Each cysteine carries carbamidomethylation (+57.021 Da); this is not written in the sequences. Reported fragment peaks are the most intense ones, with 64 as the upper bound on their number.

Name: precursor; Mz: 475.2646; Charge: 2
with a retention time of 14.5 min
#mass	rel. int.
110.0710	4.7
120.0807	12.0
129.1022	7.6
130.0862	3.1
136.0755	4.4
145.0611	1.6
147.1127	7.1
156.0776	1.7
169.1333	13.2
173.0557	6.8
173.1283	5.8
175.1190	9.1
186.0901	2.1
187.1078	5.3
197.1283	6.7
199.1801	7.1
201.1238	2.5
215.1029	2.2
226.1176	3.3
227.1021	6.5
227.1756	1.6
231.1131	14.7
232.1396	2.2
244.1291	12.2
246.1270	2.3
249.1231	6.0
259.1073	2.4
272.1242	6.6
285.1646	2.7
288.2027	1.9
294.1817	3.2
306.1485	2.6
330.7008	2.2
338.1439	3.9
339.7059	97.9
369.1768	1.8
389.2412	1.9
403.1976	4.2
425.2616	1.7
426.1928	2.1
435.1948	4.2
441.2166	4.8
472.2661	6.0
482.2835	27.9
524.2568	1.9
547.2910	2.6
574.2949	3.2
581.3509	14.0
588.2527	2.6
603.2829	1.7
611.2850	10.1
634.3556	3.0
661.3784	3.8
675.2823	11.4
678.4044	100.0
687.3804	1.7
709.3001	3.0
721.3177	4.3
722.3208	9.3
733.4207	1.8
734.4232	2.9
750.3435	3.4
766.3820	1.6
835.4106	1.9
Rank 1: N[Deamidated]GVPVGHLR
Reliability: very strong
Modified residues: deamidation on N1 | Formula: C41H68N14O12 | Precursor mass error: +0.6 ppm | Cleavages seen: 7 of 8 | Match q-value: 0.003 | Stretches of unproven order: N1-G2
Fragment matches:
mz,ion
110.0710,imm H
145.0611,a2
169.1333,int VP-CO
173.0557,b2
175.1190,y1
197.1283,int VP
244.1291,a3
272.1242,b3
288.2027,y2
339.7059,y6++
369.1768,b4
389.2412,y7++
425.2616,y3
482.2835,y4
581.3509,y5
661.3784,y6-NH3
678.4044,y6

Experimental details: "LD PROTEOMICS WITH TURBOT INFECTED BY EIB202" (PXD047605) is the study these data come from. The sample was obtained from Scophthalmus maximus. Recorded for this sample: material: liver lipid droplets; time: 48 hours post-injection; treatment: PBS injection (control). The digestion used trypsin. Precursors were fragmented using HCD; instrument: Q Exactive HF.